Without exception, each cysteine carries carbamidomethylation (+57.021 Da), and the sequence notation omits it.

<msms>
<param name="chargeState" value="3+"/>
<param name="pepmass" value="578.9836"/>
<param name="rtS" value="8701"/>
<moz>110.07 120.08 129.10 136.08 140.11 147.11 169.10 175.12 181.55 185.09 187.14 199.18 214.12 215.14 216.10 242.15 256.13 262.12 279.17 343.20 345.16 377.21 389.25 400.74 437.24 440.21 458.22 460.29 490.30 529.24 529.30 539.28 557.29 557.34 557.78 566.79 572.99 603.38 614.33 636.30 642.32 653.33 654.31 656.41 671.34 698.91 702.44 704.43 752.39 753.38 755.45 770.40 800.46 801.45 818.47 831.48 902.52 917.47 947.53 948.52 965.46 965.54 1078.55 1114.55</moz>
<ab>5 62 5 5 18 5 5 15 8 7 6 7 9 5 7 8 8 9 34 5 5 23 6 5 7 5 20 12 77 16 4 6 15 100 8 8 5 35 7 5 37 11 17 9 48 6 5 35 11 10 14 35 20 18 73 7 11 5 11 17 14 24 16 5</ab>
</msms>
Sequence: (+56.03)-KGTDVNVFNTILTTR (moderate); or K(+56.03)GTDVNVFNTILTTR (very low)
Identified fragments (first sequence): y1 175.12, y3 377.21, y4 490.30, y5 603.38, y6 704.43, y7 818.47, y8 965.54, b2 242.15, b3 343.20, b4 458.22, b5 557.29, b6 671.34, b7 770.40, b8 917.47, b10^2+ 566.79, y7-H2O 800.46, y7-NH3 801.45, y7-H2O^2+ 400.74, y8-H2O 947.53, y8-NH3 948.52, b4-H2O 440.21, b5-H2O 539.28, b6-H2O 653.33, b6-NH3 654.31, b7-H2O 752.39, b7-NH3 753.38, b10-H2O 1114.55, b10-H2O^2+ 557.78, a5 529.30, int(TI-CO) 187.14, int(VN) 214.12, int(TI) 215.14, int(NT) 216.10, int(FN) 262.12, imm. F 120.08

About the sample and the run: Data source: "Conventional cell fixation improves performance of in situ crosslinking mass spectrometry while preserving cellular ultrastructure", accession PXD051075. Species in the dataset: Escherichia coli and Homo sapiens. Proteolysis was carried out with trypsin. Measured on Orbitrap Eclipse (HCD).